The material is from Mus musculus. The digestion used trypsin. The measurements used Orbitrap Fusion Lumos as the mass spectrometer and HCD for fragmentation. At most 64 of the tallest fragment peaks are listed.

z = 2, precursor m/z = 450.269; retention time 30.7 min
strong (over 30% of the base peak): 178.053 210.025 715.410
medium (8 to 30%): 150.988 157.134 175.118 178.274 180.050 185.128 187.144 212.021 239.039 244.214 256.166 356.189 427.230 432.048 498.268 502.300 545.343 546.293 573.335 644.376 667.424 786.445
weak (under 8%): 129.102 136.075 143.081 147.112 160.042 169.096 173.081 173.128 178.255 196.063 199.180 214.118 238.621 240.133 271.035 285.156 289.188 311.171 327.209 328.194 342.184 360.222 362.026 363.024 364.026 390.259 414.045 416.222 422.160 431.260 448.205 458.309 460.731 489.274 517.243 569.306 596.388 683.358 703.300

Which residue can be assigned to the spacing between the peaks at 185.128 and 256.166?
With a residue mass of 71.037, alanine (A) matches the gap of 71.038.

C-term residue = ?
Lysine, symbol K.

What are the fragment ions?
147.112  y1 +K
289.188  y3 +AA
360.222  y4 +A
431.260  y5 +A
502.300  y6 +A
573.335  y7 +A
644.376  y8 +A
715.410  y9 +A
786.445  y10 +A
185.128  b2 +IA
256.166  b3 +A
327.209  b4 +A
129.102  y1-H2O
157.134  a2
214.118  int AAA
285.156  int AAAA

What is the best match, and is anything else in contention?
IAAAAAAAAAK (very strong, 99%)

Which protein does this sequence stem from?
Large ribosomal subunit protein eL14 (Rpl14, Q9CR57), residues 150 to 160.

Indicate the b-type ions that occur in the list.
b2, b3 and b4.

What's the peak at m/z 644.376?
Identity of m/z 644.376: y8 - the last 8 residues (AAAAAAAK), charge 1+.

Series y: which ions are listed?
y1, y3, y4, y5, y6, y7, y8, y9 and y10.